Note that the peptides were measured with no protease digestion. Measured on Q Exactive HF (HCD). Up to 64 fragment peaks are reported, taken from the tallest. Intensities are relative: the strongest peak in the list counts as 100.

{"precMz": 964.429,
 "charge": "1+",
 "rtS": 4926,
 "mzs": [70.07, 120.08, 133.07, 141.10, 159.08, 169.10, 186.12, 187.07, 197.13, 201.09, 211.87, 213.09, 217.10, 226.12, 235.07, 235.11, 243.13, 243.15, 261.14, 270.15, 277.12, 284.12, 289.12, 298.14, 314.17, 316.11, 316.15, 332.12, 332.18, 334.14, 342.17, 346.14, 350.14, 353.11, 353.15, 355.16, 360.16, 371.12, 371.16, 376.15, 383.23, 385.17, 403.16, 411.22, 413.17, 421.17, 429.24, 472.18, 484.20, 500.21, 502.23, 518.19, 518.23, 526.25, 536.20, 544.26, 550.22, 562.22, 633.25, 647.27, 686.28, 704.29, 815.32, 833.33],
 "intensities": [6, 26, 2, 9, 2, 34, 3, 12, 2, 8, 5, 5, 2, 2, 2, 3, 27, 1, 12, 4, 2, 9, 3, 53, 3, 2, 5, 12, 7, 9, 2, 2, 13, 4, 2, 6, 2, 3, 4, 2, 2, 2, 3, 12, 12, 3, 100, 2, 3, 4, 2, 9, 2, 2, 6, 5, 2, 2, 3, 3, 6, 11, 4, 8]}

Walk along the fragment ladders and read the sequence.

The precursor, m/z 964.429 with charge state 1+, has neutral mass 963.422 Da.

y fragments, read from the C-terminus, starting with one water and one proton (19.018):
y2 261.14: +242.12 = possibly E + L/I, or K + N (order not shown)
y3 332.18: +71.04 = A
y4 429.24: +97.06 = P
y5 544.26: +115.02 = D
From the final y ion to the full peptide (MH+): 420.17 = an unread stretch

Stepping through the b ions from the N-terminus, beginning from a proton (1.007):
b? 187.07: +186.06 = possibly W, or A + D, or E + G (order not shown)
b? 334.14: +147.07 = F
b? 421.17: +87.03 = S
b? 536.20: +115.03 = D
b? 633.25: +97.05 = P
b? 704.29: +71.04 = A
b? 833.33: +129.04 = E
Last b ion to whole peptide (MH+, less water): 113.09 = L/I

That gives {186.06}FSDPAEL; these steps do not settle the rest. Mass does not tell L from I, so L stands for either.

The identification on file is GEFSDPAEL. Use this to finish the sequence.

GE weighs 186.064, for the gap of 186.06.
Total: 963.419 Da calculated, 963.422 Da from the precursor.

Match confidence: 0.99
Peak labels: 70.07 (immonium P); 120.08 (immonium F); 141.10 (internal-PA-CO); 159.08 (a2+); 169.10 (internal-PA); 187.07 (b2+); 201.09 (internal-AE); 213.09 (internal-DP); 217.10 (internal-FS-H2O); 235.11 (internal-FS); 243.13 (y2-H2O+); 261.14 (y2+); 277.12 (internal-EF); 284.12 (internal-DPA); 298.14 (internal-PAE); 314.17 (y3-H2O+); 332.12 (internal-FSD-H2O); 332.18 (y3+); 334.14 (b3+); 350.14 (internal-FSD); 371.16 (internal-SDPA); 403.16 (b4-H2O+); 411.22 (y4-H2O+); 413.17 (internal-DPAE); 421.17 (b4+); 429.24 (y4+); 518.19 (b5-H2O+); 526.25 (y5-H2O+); 536.20 (b5+); 544.26 (y5+); 633.25 (b6+); 686.28 (b7-H2O+); 704.29 (b7+); 815.32 (b8-H2O+); 833.33 (b8+)